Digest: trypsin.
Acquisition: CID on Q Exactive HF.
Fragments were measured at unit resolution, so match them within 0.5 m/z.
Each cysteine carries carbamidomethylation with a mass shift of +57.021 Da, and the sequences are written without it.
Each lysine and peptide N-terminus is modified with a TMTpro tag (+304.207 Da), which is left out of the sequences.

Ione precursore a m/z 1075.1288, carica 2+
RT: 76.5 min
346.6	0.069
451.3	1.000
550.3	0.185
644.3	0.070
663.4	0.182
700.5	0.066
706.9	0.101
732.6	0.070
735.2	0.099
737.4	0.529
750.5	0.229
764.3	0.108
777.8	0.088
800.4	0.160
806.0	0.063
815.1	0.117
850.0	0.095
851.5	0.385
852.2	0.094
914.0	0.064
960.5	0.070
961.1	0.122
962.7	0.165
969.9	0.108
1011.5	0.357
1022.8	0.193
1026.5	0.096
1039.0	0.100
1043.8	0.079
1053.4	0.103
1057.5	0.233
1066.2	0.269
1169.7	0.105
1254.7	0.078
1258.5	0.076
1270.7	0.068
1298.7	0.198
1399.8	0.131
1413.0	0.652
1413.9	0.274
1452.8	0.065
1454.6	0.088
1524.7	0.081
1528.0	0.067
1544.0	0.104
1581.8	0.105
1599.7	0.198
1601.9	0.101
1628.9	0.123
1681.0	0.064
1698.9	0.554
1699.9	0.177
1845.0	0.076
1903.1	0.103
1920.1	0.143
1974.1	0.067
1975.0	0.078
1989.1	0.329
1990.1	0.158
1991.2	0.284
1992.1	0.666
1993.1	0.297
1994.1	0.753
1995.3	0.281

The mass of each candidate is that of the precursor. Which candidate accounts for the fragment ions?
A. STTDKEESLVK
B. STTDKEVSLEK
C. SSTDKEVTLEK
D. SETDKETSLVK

SETDKETSLVK, labeled D. Matched b and y ions: 11 for A, 4 for B, 5 for C and 20 for D.

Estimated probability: 0.99
Labelled peaks: 451.3 [y1]; 550.3 [y2]; 663.4 [y3]; 700.5 [b7 2+]; 706.9 [y7 2+]; 732.6 [y4-H2O]; 737.4 [b4]; 750.5 [y4]; 800.4 [b9 2+]; 806.0 [y9-H2O 2+]; 815.1 [y9 2+]; 850.0 [b10 2+]; 851.5 [y5]; 962.7 [y6-H2O]; 1066.2 [precursor-H2O 2+]; 1169.7 [b5]; 1270.7 [a6]; 1298.7 [b6]; 1399.8 [b7]; 1413.0 [y7]; 1413.9 [y7 M+1]; 1528.0 [y8]; 1581.8 [b9-H2O]; 1599.7 [b9]; 1628.9 [y9]; 1681.0 [b10-H2O]; 1698.9 [b10]; 1699.9 [b10 M+1]